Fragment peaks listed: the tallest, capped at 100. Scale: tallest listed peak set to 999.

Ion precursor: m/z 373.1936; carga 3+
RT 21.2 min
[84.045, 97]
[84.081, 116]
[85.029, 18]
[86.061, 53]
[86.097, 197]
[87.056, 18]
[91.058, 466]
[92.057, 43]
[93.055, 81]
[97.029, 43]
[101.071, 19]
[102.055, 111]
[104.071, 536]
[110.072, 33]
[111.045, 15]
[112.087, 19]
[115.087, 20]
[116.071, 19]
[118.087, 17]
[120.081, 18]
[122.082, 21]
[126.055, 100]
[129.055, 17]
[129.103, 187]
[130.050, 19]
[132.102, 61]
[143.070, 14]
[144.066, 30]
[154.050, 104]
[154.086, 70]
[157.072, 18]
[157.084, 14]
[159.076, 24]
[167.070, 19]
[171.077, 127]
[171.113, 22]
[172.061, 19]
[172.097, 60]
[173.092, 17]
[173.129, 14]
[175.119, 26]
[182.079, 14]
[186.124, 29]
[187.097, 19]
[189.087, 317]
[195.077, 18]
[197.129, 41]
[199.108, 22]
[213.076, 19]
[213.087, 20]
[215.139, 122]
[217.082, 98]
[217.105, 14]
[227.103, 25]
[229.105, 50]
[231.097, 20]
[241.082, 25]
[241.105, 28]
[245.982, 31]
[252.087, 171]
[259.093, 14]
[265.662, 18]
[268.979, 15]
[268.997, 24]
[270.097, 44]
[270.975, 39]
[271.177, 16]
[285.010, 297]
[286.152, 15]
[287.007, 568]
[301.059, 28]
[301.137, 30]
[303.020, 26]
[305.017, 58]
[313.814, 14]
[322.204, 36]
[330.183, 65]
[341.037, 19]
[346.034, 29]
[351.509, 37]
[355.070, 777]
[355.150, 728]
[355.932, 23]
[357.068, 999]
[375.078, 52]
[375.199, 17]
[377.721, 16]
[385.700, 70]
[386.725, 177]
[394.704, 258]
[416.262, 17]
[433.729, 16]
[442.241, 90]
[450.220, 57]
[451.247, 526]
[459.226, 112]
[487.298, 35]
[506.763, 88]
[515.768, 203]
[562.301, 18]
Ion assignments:
132.102: y1
416.262: y3
487.298: y4
322.204: y5 2+
386.725: y6 2+
451.247: y7 2+
515.768: y8 2+
217.082: b2
271.177: y2-NH3
377.721: y6-H2O 2+
442.241: y7-H2O 2+
506.763: y8-H2O 2+
189.087: a2
84.045: E-H2O immonium
86.097: L/I immonium
101.071: Q immonium
102.055: E immonium
112.087: R-NH3 immonium
Interpretation: SEEERAQRL
Chance of being right: 99%
Share of listed intensity explained: 22% | Bond coverage: 7 of 8 | Organism: Homo sapiens | Neutral mass: 1116.559 Da | Order not shown by the fragments: Q7-R8

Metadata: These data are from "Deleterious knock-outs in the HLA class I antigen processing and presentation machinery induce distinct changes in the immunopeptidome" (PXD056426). The sample analysed here came from Homo sapiens. Recorded for this sample: strain: HAP1; material: cultured cells; extract: HLA class I immunopeptides (W6/32 immunoprecipitation). Measurement was carried out with no protease digestion. Note that the data were acquired on Q Exactive HF with HCD fragmentation.